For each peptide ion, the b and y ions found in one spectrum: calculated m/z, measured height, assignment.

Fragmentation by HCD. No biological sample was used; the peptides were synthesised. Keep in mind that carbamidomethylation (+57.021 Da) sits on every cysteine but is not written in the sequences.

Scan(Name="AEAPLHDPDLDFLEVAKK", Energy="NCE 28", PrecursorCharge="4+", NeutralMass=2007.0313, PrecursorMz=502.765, data=[(1274.699, 3, "y11"), (1174.537, 10, "b11"), (949.535, 17, "y8"), (868.965, 10, "y15++"), (834.508, 20, "y7"), (820.438, 8, "y14++"), (763.896, 29, "y13++"), (695.367, 12, "y12++"), (687.440, 36, "y6"), (646.339, 19, "y17+++"), (637.853, 22, "y11++"), (603.324, 100, "y16+++"), (589.327, 19, "y10++"), (587.772, 12, "b11++"), (579.645, 61, "y15+++"), (574.356, 66, "y5"), (547.294, 14, "y14+++"), (531.813, 14, "y9++"), (530.259, 3, "b10++"), (509.600, 10, "y13+++"), (475.271, 17, "y8++"), (445.313, 29, "y4"), (417.758, 24, "y7++"), (346.245, 17, "y3"), (344.224, 12, "y6++"), (287.682, 2, "y5++"), (275.208, 7, "y2"), (272.124, 19, "b3"), (223.160, 3, "y4++"), (201.087, 81, "b2"), (147.113, 22, "y1")])

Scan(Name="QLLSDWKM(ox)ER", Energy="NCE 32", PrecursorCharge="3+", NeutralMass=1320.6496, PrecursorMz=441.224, data=[(967.430, 9, "y7"), (880.398, 8, "y6"), (765.371, 16, "y5"), (597.303, 4, "y9++"), (579.292, 55, "y4"), (540.761, 35, "y8++"), (484.219, 93, "y7++"), (451.197, 65, "y3"), (440.703, 24, "y6++"), (383.189, 100, "y5++"), (355.234, 3, "b3"), (304.162, 15, "y2"), (290.150, 9, "y4++"), (242.150, 5, "b2"), (175.119, 24, "y1")])

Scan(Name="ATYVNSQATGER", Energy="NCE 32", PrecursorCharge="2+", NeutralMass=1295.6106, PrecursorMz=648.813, data=[(1124.533, 15, "y10"), (961.470, 38, "y9"), (862.401, 100, "y8"), (748.358, 37, "y7"), (661.326, 16, "y6"), (562.770, 1, "y10++"), (549.267, 1, "b5"), (533.268, 23, "y5"), (481.239, 1, "y9++"), (462.231, 15, "y4"), (435.224, 5, "b4"), (431.704, 1, "y8++"), (361.183, 10, "y3"), (336.155, 18, "b3"), (304.162, 2, "y2"), (175.119, 8, "y1"), (173.092, 10, "b2")])

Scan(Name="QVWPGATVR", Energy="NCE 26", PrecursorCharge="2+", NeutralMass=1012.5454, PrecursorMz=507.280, data=[(885.494, 2, "y8"), (786.426, 51, "y7"), (600.346, 100, "y6"), (503.294, 12, "y5"), (446.272, 2, "y4"), (414.214, 10, "b3"), (393.716, 17, "y7++"), (375.235, 3, "y3"), (300.677, 45, "y6++"), (228.134, 24, "b2"), (175.119, 2, "y1")])

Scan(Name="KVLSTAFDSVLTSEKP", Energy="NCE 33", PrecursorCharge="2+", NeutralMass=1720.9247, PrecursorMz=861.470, data=[(1381.685, 27, "y13"), (1294.652, 18, "y12"), (1262.699, 18, "b12"), (1193.605, 18, "y11"), (1161.651, 45, "b11"), (1122.568, 36, "y10"), (1048.567, 100, "b10"), (975.499, 27, "y9"), (949.499, 55, "b9"), (862.467, 36, "b8"), (860.472, 27, "y8"), (773.440, 9, "y7"), (747.440, 27, "b7"), (674.372, 27, "y6"), (600.372, 36, "b6"), (561.288, 45, "y5"), (529.334, 27, "b5"), (475.253, 18, "b9++"), (460.240, 27, "y4"), (428.287, 18, "b4"), (373.208, 18, "y3"), (341.255, 45, "b3"), (244.166, 100, "y2"), (228.171, 45, "b2"), (116.071, 55, "y1")])

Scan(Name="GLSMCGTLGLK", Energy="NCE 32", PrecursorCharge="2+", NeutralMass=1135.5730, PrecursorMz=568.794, data=[(966.475, 70, "y9"), (879.443, 30, "y8"), (820.369, 2, "b8"), (748.402, 100, "y7"), (707.285, 1, "b7"), (588.372, 44, "y6"), (531.350, 5, "y5"), (483.741, 3, "y9++"), (440.225, 8, "y8++"), (430.302, 10, "y4"), (389.185, 1, "b4"), (374.705, 13, "y7++"), (317.218, 20, "y3"), (260.197, 4, "y2"), (258.145, 30, "b3"), (171.113, 33, "b2"), (147.113, 10, "y1")])

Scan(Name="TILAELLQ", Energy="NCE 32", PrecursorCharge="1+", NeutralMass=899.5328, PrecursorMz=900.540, data=[(641.387, 34, "b6"), (528.303, 100, "b5"), (399.260, 71, "b4"), (373.245, 16, "y3"), (328.223, 76, "b3"), (260.160, 51, "y2"), (215.139, 69, "b2"), (147.076, 36, "y1")])

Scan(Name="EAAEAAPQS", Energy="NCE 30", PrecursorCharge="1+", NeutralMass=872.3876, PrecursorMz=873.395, data=[(543.241, 7, "b6"), (472.204, 11, "b5"), (402.198, 11, "y4"), (331.161, 100, "y3"), (272.124, 20, "b3"), (234.108, 6, "y2"), (201.087, 6, "b2")])

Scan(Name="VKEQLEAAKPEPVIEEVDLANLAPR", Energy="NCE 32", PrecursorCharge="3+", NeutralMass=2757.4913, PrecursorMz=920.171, data=[(1890.022, 2, "b17"), (1790.953, 1, "b16"), (1761.938, 26, "y16"), (1664.885, 2, "y15"), (1535.843, 20, "y14"), (1532.868, 1, "b14"), (1438.790, 4, "y13"), (1419.784, 6, "b13"), (1339.722, 37, "y12"), (1266.171, 13, "y23++"), (1226.638, 62, "y11"), (1223.663, 14, "b11"), (1208.652, 8, "b22++"), (1201.650, 7, "y22++"), (1152.110, 1, "b21++"), (1137.621, 8, "y21++"), (1097.595, 39, "y10"), (1081.079, 12, "y20++"), (1059.570, 3, "b19++"), (1016.557, 9, "y19++"), (1003.028, 9, "b18++"), (997.568, 14, "b9"), (981.039, 4, "y18++"), (968.552, 46, "y9"), (945.520, 15, "y17++"), (895.980, 13, "b16++"), (881.473, 8, "y16++"), (869.473, 100, "b8"), (831.459, 8, "b15++"), (798.436, 12, "b7"), (768.425, 14, "y14++"), (766.938, 11, "b14++"), (754.457, 53, "y7"), (727.398, 15, "b6"), (710.396, 19, "b13++"), (670.364, 2, "y12++"), (660.862, 6, "b12++"), (641.373, 48, "y6"), (612.335, 7, "b11++"), (598.356, 13, "b5"), (570.336, 31, "y5"), (547.814, 3, "b10++"), (499.287, 6, "b9++"), (485.272, 8, "b4"), (456.293, 10, "y4"), (357.213, 23, "b3"), (343.209, 24, "y3"), (272.172, 31, "y2"), (243.140, 11, "b4++"), (228.171, 30, "b2"), (175.119, 8, "y1")])

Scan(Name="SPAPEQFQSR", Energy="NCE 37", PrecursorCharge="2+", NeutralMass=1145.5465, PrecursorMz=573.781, data=[(962.469, 30, "y8"), (891.432, 100, "y7"), (794.379, 26, "y6"), (665.337, 31, "y5"), (537.278, 16, "y4"), (530.265, 2, "y9++"), (481.738, 4, "y8++"), (446.220, 38, "y7++"), (390.210, 6, "y3"), (262.151, 5, "y2"), (256.129, 19, "b3"), (185.092, 57, "b2"), (175.119, 8, "y1")])

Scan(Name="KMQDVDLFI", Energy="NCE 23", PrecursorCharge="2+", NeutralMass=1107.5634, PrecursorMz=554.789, data=[(977.476, 61, "b8"), (830.408, 100, "b7"), (717.324, 19, "b6"), (602.297, 8, "b5"), (507.281, 2, "y4"), (503.228, 1, "b4"), (489.242, 8, "b8++"), (415.707, 8, "b7++"), (392.254, 1, "y3"), (388.201, 2, "b3"), (359.165, 1, "b6++"), (279.170, 42, "y2"), (132.102, 39, "y1")])

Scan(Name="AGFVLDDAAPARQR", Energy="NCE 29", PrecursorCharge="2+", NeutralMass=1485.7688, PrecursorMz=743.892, data=[(1312.664, 4, "b13"), (1184.606, 2, "b12"), (1112.581, 4, "y10"), (999.497, 5, "y9"), (884.470, 6, "y8"), (860.415, 3, "b9"), (789.378, 2, "b8"), (769.443, 22, "y7"), (718.341, 9, "b7"), (708.373, 4, "y13++"), (698.406, 4, "y6"), (679.862, 7, "y12++"), (627.369, 10, "y5"), (606.328, 7, "y11++"), (603.314, 4, "b6"), (556.794, 6, "y10++"), (500.252, 4, "y9++"), (488.287, 5, "b5"), (442.738, 97, "y8++"), (385.225, 100, "y7++"), (375.203, 16, "b4"), (303.178, 5, "y2"), (276.134, 25, "b3"), (175.119, 13, "y1")])

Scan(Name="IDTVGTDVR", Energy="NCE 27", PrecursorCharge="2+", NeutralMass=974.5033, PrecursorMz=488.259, data=[(862.427, 36, "y8"), (747.400, 57, "y7"), (646.352, 29, "y6"), (547.283, 100, "y5"), (490.262, 6, "y4"), (429.234, 2, "b4"), (389.214, 2, "y3"), (374.203, 4, "y7++"), (330.166, 23, "b3"), (323.680, 2, "y6++"), (274.187, 37, "y2"), (229.118, 39, "b2"), (175.119, 3, "y1")])